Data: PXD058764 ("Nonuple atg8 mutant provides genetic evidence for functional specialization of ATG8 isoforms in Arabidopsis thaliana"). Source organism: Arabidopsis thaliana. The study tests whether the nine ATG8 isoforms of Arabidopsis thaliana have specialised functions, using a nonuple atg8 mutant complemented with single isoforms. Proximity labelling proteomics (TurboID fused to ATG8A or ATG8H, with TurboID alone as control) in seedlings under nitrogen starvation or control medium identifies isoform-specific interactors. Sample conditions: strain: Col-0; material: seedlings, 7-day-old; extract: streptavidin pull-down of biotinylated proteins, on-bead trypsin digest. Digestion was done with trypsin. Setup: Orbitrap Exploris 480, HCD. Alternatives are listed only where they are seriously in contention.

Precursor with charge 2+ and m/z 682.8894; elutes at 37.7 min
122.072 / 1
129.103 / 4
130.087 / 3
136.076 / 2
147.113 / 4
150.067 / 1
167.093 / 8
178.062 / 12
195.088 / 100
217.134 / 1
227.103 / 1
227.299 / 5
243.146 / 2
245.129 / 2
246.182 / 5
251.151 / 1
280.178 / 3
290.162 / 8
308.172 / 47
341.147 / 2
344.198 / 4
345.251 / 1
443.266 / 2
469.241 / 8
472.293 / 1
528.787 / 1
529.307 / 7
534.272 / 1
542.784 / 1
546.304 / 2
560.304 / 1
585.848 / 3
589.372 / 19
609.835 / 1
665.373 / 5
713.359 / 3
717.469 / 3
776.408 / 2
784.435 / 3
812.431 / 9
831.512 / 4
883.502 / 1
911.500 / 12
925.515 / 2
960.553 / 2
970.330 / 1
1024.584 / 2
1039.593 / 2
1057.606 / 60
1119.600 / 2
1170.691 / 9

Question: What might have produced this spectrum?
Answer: GHLPENKPFVVK - 0.99

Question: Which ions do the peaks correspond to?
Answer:
129.103  y1-H2O
130.087  y1-NH3
147.113  y1
167.093  a2
195.088  b2
217.134  internal PF-CO
227.103  internal PE
243.146  internal NK
245.129  internal PF
246.182  y2
251.151  internal HL
280.178  a3
290.162  b3-H2O
308.172  b3
341.147  internal PEN
344.198  internal PFV
345.251  y3
443.266  internal PFVV
469.241  internal PENK
472.293  internal KPFV
529.307  y9++
534.272  b5
560.304  b10++
585.848  y10++
589.372  y5
609.835  b11++
713.359  internal PENKPF
717.469  y6
776.408  b7
831.512  y7
960.553  y8
1039.593  y9-H2O
1057.606  y9
1119.600  b10
1170.691  y10

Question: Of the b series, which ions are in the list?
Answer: b2, b3, b5, b7, b10 and b11.